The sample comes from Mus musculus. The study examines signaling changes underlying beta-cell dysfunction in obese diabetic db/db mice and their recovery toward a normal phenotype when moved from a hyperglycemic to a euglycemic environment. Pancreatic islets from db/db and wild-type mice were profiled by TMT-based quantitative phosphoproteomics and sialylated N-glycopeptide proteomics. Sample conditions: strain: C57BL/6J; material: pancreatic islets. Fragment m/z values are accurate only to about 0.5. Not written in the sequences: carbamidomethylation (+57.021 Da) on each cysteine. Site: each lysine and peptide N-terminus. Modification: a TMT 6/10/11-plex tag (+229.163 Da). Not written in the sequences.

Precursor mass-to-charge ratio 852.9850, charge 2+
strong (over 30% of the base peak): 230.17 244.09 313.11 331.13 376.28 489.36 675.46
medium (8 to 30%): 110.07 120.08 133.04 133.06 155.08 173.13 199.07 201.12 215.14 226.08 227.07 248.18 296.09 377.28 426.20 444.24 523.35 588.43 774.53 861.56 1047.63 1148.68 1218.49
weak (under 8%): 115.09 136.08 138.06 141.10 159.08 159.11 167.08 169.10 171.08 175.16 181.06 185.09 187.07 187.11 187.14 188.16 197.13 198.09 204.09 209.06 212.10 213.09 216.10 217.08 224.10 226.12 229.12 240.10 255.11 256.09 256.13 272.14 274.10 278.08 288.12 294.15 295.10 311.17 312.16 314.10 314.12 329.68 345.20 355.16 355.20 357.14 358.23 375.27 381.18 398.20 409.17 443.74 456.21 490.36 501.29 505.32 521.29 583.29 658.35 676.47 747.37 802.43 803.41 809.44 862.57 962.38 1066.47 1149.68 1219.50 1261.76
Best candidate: TRTWSQ[+0.9840]PEIK - strong, 85%
Modifications: deamidation on Q6; Calculated mass: 1703.9612 Da; Bond coverage: 7 of 9; From protein: Kelch domain-containing protein 1 (Klhdc1, Q80YG3); Location: 180-189; Protein's organism: Mus musculus
Peak identities:
376.28  y1 +K
489.36  y2 +I
1218.49  y8
331.13  b1 +T
588.43  b3 +RT
774.53  b4 +W
861.56  b5 +S
159.08  Imm-W
377.28  y1 iso1
490.36  y2 iso1
862.57  b5 iso1
1219.50  y8 iso1